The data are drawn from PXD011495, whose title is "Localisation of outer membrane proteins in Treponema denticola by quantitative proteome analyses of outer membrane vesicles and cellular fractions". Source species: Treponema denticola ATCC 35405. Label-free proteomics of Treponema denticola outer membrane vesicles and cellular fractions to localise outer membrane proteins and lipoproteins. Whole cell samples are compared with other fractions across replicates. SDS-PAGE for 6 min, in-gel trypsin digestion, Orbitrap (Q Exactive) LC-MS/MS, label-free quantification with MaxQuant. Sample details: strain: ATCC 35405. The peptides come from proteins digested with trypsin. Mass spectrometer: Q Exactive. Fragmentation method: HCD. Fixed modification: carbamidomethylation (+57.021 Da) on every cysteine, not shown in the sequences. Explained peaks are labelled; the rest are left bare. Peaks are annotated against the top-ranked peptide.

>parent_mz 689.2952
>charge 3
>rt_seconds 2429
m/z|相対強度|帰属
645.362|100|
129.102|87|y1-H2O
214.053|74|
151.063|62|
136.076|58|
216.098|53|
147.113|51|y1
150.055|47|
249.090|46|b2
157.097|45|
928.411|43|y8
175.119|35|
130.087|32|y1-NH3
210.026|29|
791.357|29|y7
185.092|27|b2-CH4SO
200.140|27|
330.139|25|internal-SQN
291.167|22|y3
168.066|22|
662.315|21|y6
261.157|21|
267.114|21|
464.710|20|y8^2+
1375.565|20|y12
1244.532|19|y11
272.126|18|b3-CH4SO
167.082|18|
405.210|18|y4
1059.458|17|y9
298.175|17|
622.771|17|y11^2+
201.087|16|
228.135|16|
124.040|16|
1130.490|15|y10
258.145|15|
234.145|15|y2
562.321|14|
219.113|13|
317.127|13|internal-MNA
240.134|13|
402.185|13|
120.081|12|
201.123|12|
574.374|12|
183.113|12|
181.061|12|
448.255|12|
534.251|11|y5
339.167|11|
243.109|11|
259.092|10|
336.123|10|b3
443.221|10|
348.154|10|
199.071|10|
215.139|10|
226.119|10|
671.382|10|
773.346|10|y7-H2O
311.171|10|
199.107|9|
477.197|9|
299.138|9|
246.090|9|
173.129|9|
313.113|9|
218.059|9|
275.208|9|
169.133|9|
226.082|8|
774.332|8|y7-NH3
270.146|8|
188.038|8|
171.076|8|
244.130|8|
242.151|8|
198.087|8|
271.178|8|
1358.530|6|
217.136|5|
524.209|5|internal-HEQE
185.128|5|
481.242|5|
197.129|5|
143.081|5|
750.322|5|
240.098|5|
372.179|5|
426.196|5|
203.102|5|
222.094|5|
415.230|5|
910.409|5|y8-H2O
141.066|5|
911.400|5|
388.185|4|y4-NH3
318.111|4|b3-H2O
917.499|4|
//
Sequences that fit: {"TM(+15.99)SQNLMNAMHEQENGSK": "99%"}
Precursor error: -1.2 ppm
Bonds covered: 14 of 17
Protein: Methyl-accepting chemotaxis protein (TDE_2549, Q73JZ0)
Precursor neutral mass: 2064.864 Da